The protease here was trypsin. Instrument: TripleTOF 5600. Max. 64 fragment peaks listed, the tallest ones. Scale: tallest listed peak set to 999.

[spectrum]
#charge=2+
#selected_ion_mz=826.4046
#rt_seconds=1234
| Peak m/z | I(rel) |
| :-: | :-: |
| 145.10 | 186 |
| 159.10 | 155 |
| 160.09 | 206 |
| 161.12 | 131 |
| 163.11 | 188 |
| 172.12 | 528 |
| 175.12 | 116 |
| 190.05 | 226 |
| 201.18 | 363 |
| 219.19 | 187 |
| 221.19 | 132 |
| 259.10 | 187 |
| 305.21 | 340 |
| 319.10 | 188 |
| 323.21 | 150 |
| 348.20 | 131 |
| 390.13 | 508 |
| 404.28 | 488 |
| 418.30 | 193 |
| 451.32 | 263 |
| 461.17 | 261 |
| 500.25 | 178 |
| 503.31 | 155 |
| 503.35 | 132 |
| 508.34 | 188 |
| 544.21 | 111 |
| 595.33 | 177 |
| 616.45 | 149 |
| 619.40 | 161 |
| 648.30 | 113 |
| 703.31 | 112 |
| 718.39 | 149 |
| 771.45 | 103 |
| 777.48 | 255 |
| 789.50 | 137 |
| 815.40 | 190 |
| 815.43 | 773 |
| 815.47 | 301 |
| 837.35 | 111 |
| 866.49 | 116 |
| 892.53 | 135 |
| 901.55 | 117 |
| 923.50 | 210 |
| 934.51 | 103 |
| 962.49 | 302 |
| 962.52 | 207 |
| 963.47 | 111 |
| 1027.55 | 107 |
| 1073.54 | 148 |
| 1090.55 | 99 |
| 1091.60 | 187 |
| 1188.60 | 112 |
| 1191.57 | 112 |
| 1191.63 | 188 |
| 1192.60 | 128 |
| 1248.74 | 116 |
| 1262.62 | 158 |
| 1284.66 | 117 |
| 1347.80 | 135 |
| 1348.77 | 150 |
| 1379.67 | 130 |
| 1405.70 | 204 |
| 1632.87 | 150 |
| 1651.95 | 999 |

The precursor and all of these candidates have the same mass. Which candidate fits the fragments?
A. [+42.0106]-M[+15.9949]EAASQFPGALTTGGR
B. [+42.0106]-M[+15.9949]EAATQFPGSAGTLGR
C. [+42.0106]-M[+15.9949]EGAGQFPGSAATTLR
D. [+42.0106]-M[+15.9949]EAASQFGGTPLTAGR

B
Ion types: b and y; matched: 7 for A, 12 for B, 3 for C and 7 for D.

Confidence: confident, 99%
Peak annotations: 175.12 y1; 718.39 y8; 815.43 y9; 962.49 y10; 1090.55 y11; 1191.63 y12; 1262.62 y13; 190.05 b1; 319.10 b2; 390.13 b3; 461.17 b4; 837.35 b7; 1073.54 y11-NH3; 544.21 b5-H2O